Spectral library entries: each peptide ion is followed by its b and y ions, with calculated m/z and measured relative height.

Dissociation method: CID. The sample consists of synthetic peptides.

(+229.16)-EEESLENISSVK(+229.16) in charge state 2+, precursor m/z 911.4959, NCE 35
359.213	240	b(1)
376.276	859	y(1)
475.344	260	y(2)
488.255	380	b(2)
562.376	350	y(3)
603.351	10	y(9)++
617.298	579	b(3)
649.408	999	y(4)
667.872	30	y(10)++
704.330	460	b(4)
732.393	60	y(11)++
762.492	300	y(5)
817.414	509	b(5)
876.535	819	y(6)
946.457	739	b(6)
1005.578	500	y(7)
1060.500	699	b(7)
1118.662	300	y(8)
1173.584	739	b(8)
1205.694	699	y(9)
1260.616	280	b(9)
1334.736	360	y(10)
1347.648	160	b(10)
1446.716	290	b(11)
1463.779	310	y(11)

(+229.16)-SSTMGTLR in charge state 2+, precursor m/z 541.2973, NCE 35
175.119	110	y(1)
288.203	80	y(2)
289.160	10	y(5)++
339.684	10	y(6)++
383.200	20	y(7)++
389.251	10	y(3)
404.234	20	b(2)
446.272	989	y(4)
505.282	60	b(3)
636.322	999	b(4)
678.360	90	y(6)
693.344	10	b(5)
794.392	120	b(6)
907.476	120	b(7)

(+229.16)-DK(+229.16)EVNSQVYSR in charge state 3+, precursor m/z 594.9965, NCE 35
175.119	62	y(1)
262.151	31	y(2)
345.197	375	b(1)
351.731	156	b(2)++
425.214	125	y(3)
522.808	468	b(5)++
524.283	156	y(4)
630.353	999	b(7)++
652.341	94	y(5)
719.896	718	y(10)++
739.373	250	y(6)
761.419	406	b(9)++
804.935	656	b(10)++
831.498	31	b(3)
853.416	375	y(7)
952.485	219	y(8)
1081.527	62	y(9)

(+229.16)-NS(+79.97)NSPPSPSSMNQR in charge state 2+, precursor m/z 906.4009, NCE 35
303.178	20	y(2)
344.213	60	b(1)
417.220	30	y(3)
511.211	60	b(2)
548.261	30	y(4)
550.761	20	y(10)++
625.254	40	b(3)
635.293	70	y(5)
651.299	60	y(12)++
712.286	390	b(4)
722.325	30	y(6)
734.798	20	y(13)++
809.339	549	b(5)
819.378	360	y(7)
993.424	50	b(7)
1003.463	90	y(9)
1090.477	20	b(8)
1100.515	999	y(10)
1177.509	10	b(9)
1187.547	110	y(11)
1301.590	150	y(12)
1468.589	10	y(13)
1509.624	30	b(12)
1637.683	60	b(13)

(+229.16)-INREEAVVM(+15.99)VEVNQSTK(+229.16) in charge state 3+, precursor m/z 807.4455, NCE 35
343.254	45	b(1)
371.724	45	b(4)++
376.276	295	y(1)
403.732	23	y(5)++
436.245	136	b(5)++
471.764	45	b(6)++
477.323	340	y(2)
521.298	227	b(7)++
564.355	749	y(3)
567.322	45	y(8)++
570.832	295	b(8)++
613.398	23	b(3)
640.840	23	y(9)++
644.350	386	b(9)++
690.374	45	y(10)++
692.414	340	y(4)
693.884	386	b(10)++
739.908	45	y(11)++
742.441	68	b(4)
758.406	863	b(11)++
775.427	999	y(12)++
864.961	409	b(13)++
871.484	45	b(5)
904.469	23	y(14)++
905.525	386	y(6)
928.991	545	b(14)++
942.521	45	b(6)
972.507	250	b(15)++
982.520	23	y(15)++
1023.030	114	b(16)++
1034.568	250	y(7)
1039.541	68	y(16)++
1041.589	182	b(7)
1133.636	250	y(8)
1140.657	159	b(8)
1280.672	68	y(9)
1287.693	45	b(9)
1386.761	45	b(10)
1515.804	68	b(11)
1614.872	45	b(12)

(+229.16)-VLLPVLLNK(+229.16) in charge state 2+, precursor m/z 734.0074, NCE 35
329.239	180	b(1)
376.276	50	y(1)
442.323	400	b(2)
456.808	20	y(6)++
490.319	90	y(2)
555.407	769	b(3)
603.403	100	y(3)
652.460	20	b(4)
716.487	90	y(4)
751.528	50	b(5)
815.555	20	y(5)
864.612	60	b(6)
912.608	999	y(6)
977.696	50	b(7)
1025.692	170	y(7)
1091.739	20	b(8)
1138.776	190	y(8)

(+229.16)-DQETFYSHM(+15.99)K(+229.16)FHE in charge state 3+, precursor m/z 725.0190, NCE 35
285.119	250	y(2)
345.197	250	b(1)
602.298	500	b(3)
619.288	500	b(8)++
662.321	250	y(8)++
692.806	999	b(9)++
789.446	500	y(4)
850.414	500	b(5)
871.435	500	b(10)++
914.930	500	y(12)++
936.481	250	y(5)
944.969	749	b(11)++
1013.478	500	b(6)
1100.510	500	b(7)

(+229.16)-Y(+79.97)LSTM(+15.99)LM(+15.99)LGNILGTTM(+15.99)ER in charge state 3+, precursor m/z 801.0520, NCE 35
304.162	43	y(2)
451.197	87	y(3)
473.200	65	b(1)
525.766	22	y(9)++
552.245	196	y(4)
554.277	43	y(10)++
586.284	43	b(2)
610.819	43	y(11)++
653.292	196	y(5)
673.316	65	b(3)
684.336	43	y(12)++
710.314	999	y(6)
740.879	87	y(13)++
774.364	456	b(4)
814.396	43	y(14)++
823.398	608	y(7)
864.920	43	y(15)++
921.399	87	b(5)
936.482	109	y(8)
964.978	43	y(17)++
1034.483	130	b(6)
1050.525	87	y(9)
1107.546	130	y(10)
1181.519	87	b(7)
1220.630	43	y(11)
1294.603	65	b(8)
1351.624	22	b(9)